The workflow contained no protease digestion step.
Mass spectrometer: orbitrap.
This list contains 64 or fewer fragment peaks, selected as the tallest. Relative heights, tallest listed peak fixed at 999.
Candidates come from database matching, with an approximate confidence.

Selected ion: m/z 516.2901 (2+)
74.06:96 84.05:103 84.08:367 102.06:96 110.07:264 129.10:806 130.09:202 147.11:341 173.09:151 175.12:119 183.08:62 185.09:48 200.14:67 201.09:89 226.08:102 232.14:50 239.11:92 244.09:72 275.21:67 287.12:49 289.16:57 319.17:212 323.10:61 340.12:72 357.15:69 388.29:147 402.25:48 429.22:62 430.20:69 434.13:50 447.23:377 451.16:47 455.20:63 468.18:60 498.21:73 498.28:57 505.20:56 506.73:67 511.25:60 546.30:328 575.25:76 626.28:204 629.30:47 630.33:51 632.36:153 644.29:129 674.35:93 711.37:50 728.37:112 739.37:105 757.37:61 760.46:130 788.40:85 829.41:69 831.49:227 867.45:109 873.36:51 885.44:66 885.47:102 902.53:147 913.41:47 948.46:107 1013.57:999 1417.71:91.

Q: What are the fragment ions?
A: y1 = 147.11, y2 = 275.21, y3 = 388.29, y5 = 632.36, y6 = 760.46, y7 = 831.49, y8 = 902.53, b2 = 201.09, b6 = 644.29, b7 = 757.37, b8 = 885.47, y1-H2O = 129.10, y1-NH3 = 130.09, b2-H2O = 183.08, b5-H2O = 511.25, b6-H2O = 626.28, b7-H2O = 739.37, b8-H2O = 867.45, a1 = 102.06, a2 = 173.09, Imm-E-H2O = 84.05, Imm-K-NH3 = 84.08

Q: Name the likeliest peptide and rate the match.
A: EAAKEDLKK [secure]

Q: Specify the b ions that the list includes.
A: b2, b6, b7 and b8.

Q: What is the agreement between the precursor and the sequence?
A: The expected m/z is 516.2902, making the error -0.2 ppm.

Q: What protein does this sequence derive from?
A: Activating transcription factor 7-interacting protein 1 (ATF7IP, Q6VMQ6), residues 654 to 662.

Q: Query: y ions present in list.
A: y1, y2, y3, y5, y6, y7 and y8.